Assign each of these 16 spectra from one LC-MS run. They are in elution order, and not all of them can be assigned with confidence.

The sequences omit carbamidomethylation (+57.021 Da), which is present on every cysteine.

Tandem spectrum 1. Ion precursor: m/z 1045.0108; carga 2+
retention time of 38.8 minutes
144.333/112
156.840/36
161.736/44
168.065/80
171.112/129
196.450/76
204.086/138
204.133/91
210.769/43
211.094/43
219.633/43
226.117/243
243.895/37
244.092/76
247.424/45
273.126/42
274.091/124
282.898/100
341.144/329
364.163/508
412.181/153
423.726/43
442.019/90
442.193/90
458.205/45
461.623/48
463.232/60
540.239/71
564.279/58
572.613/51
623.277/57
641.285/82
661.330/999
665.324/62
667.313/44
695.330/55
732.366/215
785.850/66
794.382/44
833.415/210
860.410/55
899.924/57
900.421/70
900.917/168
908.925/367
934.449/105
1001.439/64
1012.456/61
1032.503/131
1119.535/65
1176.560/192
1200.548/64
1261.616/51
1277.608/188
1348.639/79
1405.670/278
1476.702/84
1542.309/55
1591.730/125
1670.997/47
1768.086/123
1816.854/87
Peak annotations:
ion	m/z
b(2)	171.112
y(2)	204.133
internal PQ	226.117
internal QD	244.092
internal PQD	341.144
y(3)	364.163
internal PQDA	412.181
internal TPQD	442.193
internal PTVC	458.205
y(4)	463.232
internal PQDAGA	540.239
y(5)	564.279
y(6)	661.330
b(7)-H2O	665.324
y(7)	732.366
y(8)	833.415
y(19)-H2O 2+	899.924
y(19)-H2O 2+ isotope	900.421
y(19) 2+	908.925
y(10)	1032.503
y(11)	1119.535
y(12)	1176.560
y(13)	1277.608
y(14)	1348.639
y(15)	1405.670
y(16)	1476.702
y(17)	1591.730
y(19)	1816.854
Top candidate: VATPQDAGATGSAQTAPTVCGK selected as M+1
Posterior probability: 90%
Matched intensity: 68%

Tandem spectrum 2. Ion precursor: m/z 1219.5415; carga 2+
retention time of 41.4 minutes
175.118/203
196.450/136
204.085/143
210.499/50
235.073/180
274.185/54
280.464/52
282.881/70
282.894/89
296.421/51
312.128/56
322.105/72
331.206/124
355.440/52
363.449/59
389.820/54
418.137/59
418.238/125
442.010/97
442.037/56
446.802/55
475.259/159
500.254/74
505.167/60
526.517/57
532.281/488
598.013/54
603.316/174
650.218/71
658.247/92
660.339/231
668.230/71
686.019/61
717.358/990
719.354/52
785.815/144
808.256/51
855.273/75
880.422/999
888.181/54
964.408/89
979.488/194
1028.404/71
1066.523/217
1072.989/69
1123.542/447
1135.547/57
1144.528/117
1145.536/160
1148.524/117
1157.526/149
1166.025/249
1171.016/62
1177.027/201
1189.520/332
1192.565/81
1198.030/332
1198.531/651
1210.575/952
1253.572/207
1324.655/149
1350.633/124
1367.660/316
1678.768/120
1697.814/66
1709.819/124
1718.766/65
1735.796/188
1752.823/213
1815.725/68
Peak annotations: none
Top candidate: unknown

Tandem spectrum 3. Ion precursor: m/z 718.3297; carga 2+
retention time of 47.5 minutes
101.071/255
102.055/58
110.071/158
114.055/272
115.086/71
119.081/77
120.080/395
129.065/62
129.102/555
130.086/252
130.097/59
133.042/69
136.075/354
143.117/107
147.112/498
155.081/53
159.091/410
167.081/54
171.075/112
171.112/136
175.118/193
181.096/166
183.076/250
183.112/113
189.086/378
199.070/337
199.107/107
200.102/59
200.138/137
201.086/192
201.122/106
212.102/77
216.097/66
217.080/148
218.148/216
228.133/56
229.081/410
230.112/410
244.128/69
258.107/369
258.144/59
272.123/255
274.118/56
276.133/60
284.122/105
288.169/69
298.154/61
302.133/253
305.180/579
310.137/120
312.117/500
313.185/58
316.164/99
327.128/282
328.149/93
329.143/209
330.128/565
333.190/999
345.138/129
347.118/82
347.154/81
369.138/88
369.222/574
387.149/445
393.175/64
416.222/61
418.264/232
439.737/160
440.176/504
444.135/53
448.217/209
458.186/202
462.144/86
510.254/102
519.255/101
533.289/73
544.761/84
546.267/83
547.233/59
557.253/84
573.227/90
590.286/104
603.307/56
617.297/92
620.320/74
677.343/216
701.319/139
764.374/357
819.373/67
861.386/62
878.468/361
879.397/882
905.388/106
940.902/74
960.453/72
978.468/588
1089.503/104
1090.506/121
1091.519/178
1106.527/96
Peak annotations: none
Top candidate: no reliable match

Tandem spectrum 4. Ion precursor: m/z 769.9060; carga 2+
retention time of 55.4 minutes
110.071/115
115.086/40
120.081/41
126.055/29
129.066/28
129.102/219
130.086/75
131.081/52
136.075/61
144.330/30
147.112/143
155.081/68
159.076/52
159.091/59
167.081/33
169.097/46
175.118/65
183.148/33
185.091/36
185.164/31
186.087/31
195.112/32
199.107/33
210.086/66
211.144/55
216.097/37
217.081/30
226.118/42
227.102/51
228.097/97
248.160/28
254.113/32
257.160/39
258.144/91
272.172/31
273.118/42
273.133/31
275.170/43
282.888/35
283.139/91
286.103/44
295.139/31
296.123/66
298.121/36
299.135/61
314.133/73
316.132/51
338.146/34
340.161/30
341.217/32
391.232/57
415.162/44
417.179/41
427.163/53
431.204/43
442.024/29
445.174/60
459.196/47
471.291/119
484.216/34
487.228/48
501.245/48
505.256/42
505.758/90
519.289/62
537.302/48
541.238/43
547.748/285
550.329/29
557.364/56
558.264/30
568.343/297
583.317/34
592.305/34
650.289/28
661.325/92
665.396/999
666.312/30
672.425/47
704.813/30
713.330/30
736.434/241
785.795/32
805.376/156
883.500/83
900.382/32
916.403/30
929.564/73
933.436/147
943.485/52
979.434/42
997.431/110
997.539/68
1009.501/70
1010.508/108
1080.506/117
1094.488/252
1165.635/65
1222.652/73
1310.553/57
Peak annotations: none
Top candidate: not identified

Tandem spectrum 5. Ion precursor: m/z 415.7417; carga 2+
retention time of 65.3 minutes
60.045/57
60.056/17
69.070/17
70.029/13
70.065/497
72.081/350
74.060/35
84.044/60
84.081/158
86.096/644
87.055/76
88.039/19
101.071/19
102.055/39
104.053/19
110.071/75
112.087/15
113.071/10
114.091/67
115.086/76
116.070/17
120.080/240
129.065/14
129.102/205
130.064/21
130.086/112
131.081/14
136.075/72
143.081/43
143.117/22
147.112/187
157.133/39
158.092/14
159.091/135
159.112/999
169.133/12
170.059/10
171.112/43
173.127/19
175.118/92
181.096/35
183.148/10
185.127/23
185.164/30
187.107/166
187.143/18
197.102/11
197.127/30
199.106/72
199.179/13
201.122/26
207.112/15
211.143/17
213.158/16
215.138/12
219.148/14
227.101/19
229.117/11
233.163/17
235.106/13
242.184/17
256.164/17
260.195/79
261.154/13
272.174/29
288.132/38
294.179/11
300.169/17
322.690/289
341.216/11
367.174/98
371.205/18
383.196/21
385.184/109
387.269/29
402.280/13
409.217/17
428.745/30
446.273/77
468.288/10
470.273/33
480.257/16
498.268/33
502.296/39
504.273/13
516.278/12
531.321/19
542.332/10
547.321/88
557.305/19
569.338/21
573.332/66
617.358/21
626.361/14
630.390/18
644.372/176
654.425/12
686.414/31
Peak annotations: none
Top candidate: no reliable match

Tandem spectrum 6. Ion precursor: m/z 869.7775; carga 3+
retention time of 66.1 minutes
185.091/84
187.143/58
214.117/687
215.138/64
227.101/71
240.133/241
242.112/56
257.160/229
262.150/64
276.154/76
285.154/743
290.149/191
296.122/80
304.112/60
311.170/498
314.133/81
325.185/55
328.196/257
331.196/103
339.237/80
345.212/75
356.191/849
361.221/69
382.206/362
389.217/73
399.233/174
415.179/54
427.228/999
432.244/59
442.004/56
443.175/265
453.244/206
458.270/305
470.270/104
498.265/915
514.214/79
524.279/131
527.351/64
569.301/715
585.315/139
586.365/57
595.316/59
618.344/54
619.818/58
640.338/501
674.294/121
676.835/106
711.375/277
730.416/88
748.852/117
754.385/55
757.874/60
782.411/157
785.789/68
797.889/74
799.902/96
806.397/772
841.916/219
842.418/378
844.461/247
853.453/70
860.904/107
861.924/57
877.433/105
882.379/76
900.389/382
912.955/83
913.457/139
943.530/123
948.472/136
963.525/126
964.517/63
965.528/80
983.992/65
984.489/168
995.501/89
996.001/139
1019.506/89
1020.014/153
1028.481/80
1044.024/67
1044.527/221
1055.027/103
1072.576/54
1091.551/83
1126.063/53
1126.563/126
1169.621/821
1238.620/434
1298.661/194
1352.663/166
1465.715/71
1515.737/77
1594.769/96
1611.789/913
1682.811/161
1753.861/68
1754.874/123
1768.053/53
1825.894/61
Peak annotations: none
Top candidate: no confident match

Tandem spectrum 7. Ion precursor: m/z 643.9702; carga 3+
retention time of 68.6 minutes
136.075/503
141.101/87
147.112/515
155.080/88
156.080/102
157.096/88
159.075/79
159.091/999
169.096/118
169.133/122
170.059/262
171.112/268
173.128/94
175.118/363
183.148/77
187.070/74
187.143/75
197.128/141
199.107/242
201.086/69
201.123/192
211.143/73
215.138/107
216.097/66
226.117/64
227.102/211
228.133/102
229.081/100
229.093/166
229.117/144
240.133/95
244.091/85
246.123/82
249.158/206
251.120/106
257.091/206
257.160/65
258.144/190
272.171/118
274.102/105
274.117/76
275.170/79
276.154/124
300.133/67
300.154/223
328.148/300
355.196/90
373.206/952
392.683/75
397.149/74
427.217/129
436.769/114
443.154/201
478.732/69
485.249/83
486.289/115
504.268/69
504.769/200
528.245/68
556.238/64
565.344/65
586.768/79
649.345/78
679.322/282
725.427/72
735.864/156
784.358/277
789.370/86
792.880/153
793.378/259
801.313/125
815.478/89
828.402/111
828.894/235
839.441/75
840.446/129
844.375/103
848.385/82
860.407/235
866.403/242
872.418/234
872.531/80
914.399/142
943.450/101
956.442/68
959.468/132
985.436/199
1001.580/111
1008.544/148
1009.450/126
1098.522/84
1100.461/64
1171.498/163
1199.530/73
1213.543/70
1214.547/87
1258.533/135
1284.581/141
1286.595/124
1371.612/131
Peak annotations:
ion	m/z
y(1)	147.112
imm W	159.091
a(2)	246.123
y(2)-H2O	258.144
internal SAD	274.102
b(2)	274.117
y(2)	276.154
internal ADL	300.154
y(3)-H2O	355.196
y(3)	373.206
y(4)	486.289
y(9)-NH3 2+	586.768
y(11) 2+	679.322
y(12) 2+	735.864
y(13) 2+	793.378
internal PERECE	801.313
y(14) 2+	828.894
y(15) 2+	872.418
y(10)	1286.595
Top candidate: WSADLAPERECEIPEK
Posterior probability: 90%
Matched intensity: 32%

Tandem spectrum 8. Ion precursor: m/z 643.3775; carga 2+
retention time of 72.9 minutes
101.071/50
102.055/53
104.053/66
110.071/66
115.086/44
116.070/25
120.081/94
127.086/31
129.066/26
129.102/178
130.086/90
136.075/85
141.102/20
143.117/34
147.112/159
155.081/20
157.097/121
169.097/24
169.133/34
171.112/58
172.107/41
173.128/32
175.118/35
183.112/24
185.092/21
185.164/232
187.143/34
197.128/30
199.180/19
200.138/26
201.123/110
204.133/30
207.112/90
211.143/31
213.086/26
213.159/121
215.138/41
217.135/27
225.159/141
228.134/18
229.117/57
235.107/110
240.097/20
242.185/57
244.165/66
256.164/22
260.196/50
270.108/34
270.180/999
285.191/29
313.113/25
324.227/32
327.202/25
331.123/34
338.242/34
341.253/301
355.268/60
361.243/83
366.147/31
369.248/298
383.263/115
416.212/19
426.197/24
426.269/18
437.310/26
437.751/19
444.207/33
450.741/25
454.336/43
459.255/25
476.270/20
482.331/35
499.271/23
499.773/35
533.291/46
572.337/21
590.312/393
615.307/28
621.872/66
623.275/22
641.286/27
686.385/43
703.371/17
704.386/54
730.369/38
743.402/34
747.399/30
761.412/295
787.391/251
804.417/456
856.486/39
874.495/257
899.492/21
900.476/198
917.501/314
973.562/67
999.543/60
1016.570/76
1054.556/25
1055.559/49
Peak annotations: none
Top candidate: unassigned

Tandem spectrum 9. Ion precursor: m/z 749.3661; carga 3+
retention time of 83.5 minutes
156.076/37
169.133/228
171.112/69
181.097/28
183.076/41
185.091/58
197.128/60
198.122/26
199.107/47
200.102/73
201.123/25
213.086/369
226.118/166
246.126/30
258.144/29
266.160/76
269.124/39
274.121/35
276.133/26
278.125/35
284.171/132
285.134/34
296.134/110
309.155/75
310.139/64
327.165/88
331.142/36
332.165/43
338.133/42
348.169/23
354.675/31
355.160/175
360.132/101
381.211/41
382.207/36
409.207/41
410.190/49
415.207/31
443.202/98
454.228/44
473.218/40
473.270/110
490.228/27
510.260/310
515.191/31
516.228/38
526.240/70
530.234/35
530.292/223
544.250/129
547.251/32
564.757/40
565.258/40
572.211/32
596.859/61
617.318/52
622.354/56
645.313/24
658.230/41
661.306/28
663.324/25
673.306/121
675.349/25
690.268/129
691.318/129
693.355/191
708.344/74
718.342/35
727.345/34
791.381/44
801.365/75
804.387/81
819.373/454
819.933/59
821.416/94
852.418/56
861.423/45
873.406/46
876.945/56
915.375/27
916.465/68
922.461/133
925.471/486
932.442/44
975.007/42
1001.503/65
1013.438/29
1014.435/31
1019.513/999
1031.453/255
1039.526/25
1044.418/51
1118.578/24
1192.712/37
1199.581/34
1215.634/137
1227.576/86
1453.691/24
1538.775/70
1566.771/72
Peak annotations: none
Top candidate: no confident match
Seems to contain ions of: AQCLGCPQEVPDNSEDLRGPLTASIHK, 4+, precursor 748.86. Ions: b(2) 200.102, y(2) 284.171, b(3) 360.132, b(4) 473.218, b(6) 690.268, b(8) 915.375, b(9) 1044.418, y(11) 1192.712

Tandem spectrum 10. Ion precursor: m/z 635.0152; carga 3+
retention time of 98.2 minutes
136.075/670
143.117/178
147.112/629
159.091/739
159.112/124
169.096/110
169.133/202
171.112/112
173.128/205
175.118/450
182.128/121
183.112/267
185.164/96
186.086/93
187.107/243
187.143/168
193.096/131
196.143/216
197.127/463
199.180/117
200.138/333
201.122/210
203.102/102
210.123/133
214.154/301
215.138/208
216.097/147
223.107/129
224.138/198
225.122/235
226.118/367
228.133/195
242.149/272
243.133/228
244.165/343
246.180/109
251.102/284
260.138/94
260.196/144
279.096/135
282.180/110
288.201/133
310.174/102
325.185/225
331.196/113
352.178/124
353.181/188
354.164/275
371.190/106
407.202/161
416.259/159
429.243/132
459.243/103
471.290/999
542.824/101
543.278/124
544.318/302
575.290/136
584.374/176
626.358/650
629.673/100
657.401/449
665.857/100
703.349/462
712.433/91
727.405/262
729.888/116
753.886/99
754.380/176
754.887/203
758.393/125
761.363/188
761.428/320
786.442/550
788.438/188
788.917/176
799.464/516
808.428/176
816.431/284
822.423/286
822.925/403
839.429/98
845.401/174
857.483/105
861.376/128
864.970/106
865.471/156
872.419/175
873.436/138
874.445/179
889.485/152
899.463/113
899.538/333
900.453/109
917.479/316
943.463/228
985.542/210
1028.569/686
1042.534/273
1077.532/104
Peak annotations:
ion	m/z
imm Y	136.075
y(1)	147.112
imm W	159.091
a(2)	223.107
y(2)	246.180
b(2)	251.102
internal PQV	325.185
b(6) 2+	352.178
b(3)	407.202
b(8) 2+	459.243
y(4)	471.290
b(9)-H2O 2+	543.278
b(5)	575.290
y(5)	584.374
b(6)	703.349
y(6)	712.433
a(7)	788.438
y(7)	799.464
b(7)	816.431
a(8)	889.485
b(8)-H2O	899.463
b(8)-NH3	900.453
b(8)	917.479
y(8)	985.542
Top candidate: SYRPAQLTWSQLPQVK selected as M+1
Posterior probability: 90%
Matched intensity: 31%
Apparently also in the isolation window: QLELELQQLR, 2+, precursor 635.36. Ions: y(1) 175.118, b(2) 242.149, y(2) 288.201, b(3) 371.190, y(3) 416.259, y(4) 544.318, y(5) 657.401, y(6) 786.442, y(8) 1028.569

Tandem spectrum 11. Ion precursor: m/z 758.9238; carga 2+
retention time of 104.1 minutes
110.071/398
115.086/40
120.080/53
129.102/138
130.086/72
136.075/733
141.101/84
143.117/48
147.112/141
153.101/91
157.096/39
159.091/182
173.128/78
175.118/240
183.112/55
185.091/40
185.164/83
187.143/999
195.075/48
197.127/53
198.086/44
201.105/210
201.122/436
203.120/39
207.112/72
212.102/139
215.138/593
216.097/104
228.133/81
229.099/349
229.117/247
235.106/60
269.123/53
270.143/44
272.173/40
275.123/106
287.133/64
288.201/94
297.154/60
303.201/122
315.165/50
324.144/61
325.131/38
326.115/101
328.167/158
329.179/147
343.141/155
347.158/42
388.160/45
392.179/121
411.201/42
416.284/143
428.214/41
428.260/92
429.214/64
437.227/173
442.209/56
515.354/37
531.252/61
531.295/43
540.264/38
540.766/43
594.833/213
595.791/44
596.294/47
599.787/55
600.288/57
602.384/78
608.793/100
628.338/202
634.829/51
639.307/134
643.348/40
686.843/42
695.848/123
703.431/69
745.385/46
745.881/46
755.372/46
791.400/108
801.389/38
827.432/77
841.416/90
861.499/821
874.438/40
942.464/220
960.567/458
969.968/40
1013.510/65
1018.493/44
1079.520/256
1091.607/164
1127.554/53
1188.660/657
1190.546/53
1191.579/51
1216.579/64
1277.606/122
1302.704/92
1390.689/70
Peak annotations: none
Top candidate: no confident match

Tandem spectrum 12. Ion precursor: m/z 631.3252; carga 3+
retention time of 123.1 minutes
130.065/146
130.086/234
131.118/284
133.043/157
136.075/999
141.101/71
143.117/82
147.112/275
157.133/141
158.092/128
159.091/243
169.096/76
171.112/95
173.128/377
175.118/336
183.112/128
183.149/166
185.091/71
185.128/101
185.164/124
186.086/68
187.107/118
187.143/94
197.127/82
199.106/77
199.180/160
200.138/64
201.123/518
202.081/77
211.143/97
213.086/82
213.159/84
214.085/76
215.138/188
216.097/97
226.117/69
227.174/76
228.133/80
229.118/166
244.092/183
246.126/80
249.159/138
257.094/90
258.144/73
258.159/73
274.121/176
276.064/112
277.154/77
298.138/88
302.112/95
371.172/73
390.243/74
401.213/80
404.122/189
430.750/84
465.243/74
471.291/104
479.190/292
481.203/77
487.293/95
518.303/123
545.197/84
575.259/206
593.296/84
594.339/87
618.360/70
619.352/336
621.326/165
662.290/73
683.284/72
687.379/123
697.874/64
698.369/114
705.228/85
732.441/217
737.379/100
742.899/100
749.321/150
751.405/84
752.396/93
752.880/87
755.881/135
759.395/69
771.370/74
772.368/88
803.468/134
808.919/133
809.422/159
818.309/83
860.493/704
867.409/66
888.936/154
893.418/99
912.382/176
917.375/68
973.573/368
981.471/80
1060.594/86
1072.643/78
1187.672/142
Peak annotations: none
Top candidate: none found

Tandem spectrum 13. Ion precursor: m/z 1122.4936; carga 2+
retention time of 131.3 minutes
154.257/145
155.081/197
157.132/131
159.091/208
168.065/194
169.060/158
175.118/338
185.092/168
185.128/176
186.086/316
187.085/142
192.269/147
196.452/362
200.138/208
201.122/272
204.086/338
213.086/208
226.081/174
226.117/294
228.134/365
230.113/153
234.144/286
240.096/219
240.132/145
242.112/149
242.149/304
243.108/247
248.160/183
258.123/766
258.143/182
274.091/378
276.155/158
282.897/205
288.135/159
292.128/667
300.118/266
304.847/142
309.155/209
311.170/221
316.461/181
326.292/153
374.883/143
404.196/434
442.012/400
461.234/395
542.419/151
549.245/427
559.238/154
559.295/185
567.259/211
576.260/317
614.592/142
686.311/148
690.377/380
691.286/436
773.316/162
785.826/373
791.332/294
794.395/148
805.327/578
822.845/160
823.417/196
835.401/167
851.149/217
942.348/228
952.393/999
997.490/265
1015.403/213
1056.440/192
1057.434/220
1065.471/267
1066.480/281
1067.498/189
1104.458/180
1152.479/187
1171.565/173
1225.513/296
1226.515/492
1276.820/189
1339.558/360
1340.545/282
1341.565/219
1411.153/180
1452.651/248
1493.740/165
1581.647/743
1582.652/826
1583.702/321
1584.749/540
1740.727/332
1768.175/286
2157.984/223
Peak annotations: none
Top candidate: none found

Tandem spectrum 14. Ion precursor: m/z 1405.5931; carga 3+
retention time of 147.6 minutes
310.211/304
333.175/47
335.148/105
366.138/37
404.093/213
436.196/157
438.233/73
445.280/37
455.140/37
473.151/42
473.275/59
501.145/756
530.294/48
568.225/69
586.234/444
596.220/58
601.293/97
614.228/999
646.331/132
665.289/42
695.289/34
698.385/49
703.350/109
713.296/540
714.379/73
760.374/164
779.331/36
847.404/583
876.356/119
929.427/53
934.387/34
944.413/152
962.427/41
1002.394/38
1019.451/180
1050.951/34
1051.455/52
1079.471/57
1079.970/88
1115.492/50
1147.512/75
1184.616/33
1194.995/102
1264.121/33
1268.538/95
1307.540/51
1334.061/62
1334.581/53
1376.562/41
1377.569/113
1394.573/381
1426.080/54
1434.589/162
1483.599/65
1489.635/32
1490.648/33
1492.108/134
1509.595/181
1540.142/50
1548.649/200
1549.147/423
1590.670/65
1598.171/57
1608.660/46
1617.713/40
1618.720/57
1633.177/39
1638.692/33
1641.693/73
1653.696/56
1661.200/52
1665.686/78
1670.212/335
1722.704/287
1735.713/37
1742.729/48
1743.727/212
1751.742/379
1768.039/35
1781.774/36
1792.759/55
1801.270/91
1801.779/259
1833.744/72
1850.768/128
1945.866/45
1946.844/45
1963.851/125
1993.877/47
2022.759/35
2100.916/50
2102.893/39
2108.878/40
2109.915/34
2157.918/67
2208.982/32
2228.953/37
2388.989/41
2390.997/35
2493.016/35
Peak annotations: none
Top candidate: unidentified

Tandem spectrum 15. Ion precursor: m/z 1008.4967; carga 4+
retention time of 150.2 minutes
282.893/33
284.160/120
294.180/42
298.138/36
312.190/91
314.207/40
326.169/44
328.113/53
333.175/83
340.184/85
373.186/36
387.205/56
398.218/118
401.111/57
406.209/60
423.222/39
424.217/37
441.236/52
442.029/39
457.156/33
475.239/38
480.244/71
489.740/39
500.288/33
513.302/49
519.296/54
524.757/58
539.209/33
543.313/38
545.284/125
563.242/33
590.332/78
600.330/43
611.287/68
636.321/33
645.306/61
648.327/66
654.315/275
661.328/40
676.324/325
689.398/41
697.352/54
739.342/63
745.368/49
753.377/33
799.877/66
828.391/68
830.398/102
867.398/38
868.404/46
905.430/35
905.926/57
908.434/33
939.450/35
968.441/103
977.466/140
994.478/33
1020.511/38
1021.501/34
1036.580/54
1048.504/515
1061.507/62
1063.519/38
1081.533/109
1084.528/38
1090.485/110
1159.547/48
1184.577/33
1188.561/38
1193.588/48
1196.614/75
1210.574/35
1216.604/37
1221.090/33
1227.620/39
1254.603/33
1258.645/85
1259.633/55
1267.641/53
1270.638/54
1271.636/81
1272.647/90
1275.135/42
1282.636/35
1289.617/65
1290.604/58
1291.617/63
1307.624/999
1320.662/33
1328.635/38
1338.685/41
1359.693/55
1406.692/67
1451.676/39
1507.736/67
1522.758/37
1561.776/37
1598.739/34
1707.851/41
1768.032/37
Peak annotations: none
Top candidate: no reliable match

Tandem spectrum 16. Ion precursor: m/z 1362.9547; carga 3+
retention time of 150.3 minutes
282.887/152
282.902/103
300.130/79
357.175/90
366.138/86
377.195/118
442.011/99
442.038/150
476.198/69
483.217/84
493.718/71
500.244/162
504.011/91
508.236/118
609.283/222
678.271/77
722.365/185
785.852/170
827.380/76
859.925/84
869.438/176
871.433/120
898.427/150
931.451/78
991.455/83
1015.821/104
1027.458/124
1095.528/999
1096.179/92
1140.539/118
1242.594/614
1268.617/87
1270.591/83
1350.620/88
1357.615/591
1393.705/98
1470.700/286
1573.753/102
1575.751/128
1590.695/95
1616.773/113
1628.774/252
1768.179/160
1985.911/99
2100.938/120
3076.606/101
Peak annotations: none
Top candidate: unidentified

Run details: The biological source of the sample is Sparus aurata. Sample conditions: material: skin mucus; treatment: hypoxia. The sample was digested using trypsin. Measured on Q Exactive.